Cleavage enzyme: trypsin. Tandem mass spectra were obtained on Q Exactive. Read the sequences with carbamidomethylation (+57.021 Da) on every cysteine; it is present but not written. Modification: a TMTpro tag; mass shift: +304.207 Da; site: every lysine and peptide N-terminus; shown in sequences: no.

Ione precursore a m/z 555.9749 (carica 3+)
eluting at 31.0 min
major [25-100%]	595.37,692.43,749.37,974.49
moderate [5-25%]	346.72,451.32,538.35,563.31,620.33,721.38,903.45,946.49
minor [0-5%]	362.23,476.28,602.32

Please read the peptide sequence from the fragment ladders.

In neutral form, the 3+ precursor at m/z 555.9749 has a mass of 1664.903 Da.

Starting from water plus a proton (19.018), the y series reads from the C-terminus:
y1 451.32: +432.30 = K(+304.21)
y2 538.35: +87.03 = S
y3 595.37: +57.02 = G
y4 692.43: +97.06 = P
Interval from the last y ion to the full peptide (MH+): 973.48 = a stretch of undetermined residues

b fragments, read from the N-terminus, starting with one proton (1.007):
b1 362.23: +361.22 = G with the terminal +304.21
b2 476.28: +114.05 = N
b3 563.31: +87.03 = S
b4 620.33: +57.02 = G
b5 749.37: +129.04 = E
b7 903.45: +154.08 = a gap (could be G + P, in either order)
b8 974.49: +71.04 = A

Combined: GNSGE[154.08 Da]APGSK. These steps give only the mass of each gap.

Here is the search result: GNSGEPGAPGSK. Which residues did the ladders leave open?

The gap of 154.08 is PG, calculated 154.074.
Whole peptide: calculated 1664.898 Da, measured 1664.903.

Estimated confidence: 99%
Ion assignments:
  451.32 y1
  538.35 y2
  595.37 y3
  692.43 y4
  346.72 y4 2+
  362.23 b1
  476.28 b2
  563.31 b3
  620.33 b4
  749.37 b5
  903.45 b7
  974.49 b8
  602.32 b4-H2O
  721.38 a5
  946.49 a8